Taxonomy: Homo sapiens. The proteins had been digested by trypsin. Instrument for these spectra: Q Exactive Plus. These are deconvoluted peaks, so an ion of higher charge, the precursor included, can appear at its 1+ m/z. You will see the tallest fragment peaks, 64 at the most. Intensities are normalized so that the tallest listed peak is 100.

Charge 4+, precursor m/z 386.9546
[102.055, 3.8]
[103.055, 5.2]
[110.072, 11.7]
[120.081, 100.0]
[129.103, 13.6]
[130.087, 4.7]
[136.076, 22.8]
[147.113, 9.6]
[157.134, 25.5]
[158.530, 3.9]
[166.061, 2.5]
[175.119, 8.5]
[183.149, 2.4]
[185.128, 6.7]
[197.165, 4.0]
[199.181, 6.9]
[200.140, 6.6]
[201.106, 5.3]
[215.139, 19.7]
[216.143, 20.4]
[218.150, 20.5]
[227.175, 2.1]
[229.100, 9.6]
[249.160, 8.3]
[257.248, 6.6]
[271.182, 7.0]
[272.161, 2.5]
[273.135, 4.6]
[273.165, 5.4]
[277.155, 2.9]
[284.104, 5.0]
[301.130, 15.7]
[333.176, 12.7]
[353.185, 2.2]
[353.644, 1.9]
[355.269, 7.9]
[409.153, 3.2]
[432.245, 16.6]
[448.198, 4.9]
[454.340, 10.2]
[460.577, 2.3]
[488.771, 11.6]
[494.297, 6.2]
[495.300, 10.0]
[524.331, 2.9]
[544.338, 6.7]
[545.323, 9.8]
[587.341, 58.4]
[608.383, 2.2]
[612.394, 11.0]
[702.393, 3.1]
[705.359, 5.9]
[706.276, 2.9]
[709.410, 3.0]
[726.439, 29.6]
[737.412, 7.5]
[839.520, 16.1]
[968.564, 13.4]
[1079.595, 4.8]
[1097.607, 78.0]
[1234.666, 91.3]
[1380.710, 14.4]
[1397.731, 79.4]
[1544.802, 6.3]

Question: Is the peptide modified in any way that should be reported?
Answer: Negative.

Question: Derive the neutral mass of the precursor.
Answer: It comes to 1543.789 Da, via (m/z − 1.00728) × 4.

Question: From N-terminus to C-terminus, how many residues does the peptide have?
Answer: The peptide is 12 residues long.

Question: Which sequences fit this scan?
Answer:
#1 FYHEELNAPIRR (very high, 99%)

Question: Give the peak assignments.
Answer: 120.081 imm(F) | 1234.666 y10+ | 1397.731 y11+ | 1097.607 y9+ | 726.439 y6+ | 136.076 imm(Y) | 839.520 y7+ | 301.130 YH internal | 1380.710 y11-NH3+ | 968.564 y8+ | 110.072 imm(H) | 612.394 y5+ | 175.119 y1+ | 271.182 y4++ | 1544.802 prec+ | 448.198 b3+ | 1079.595 y9-H2O+ | 273.135 YH-CO internal | 102.055 imm(E) | 709.410 y6-NH3+ | 524.331 y4-NH3+ | 706.276 b5+ | 353.644 b5++

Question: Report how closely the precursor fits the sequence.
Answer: Error -0.2 ppm vs. calculated m/z 386.9547.

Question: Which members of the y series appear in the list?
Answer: y1, y4, y5, y6, y7, y8, y9, y10 and y11.